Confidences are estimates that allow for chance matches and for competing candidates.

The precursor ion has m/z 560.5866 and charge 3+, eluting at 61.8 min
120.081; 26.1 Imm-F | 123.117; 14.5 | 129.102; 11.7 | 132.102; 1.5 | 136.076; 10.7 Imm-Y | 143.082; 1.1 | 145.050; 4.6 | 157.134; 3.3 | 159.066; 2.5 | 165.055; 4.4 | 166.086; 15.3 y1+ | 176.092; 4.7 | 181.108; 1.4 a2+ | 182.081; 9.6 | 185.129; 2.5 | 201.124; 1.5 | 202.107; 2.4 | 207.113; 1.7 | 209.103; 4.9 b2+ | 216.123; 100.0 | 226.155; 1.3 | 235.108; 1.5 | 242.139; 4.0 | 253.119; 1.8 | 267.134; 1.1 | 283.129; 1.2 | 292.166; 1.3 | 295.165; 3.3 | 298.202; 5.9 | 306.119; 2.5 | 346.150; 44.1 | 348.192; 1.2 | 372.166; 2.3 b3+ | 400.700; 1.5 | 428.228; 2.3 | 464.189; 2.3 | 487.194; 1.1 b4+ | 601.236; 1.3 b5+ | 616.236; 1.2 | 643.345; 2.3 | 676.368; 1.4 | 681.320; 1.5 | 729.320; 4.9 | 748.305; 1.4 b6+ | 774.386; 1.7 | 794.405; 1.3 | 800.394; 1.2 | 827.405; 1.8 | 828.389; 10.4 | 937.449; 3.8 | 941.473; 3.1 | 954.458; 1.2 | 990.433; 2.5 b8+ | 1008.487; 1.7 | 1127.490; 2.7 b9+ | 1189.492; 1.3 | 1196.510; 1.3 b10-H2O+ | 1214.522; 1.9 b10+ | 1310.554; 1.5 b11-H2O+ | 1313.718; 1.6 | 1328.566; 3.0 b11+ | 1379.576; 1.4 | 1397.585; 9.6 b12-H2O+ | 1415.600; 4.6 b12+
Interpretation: HAYDNFLEHSNSVF
How sure: 0.99
Runners-up: -
Formula: C76H102N20O24
Monoisotopic mass: 1678.7376 Da
Mass error: +0.2 ppm
Matched intensity: 24%
Cleavages seen: 11 of 13
From protein: TOM1-like protein 1 (TOM1L1, O75674)
Location: 390-403
Measured neutral mass: 1678.738 Da

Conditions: Species listed for the study: Homo sapiens and Human immunodeficiency virus 1. Conditions of this sample: strain: CD4.221-C*12:02; material: B lymphoblastoid cells; treatment: HIV-1 NL4-3 PolV472A infection; genotype: virus Pol V472A mutant; time: 3 days post infection; extract: HLA class I peptides (W6/32 immunoprecipitation); fraction: even fraction pool. No protease digestion was performed before the peptides were measured. The data come from Q Exactive HF.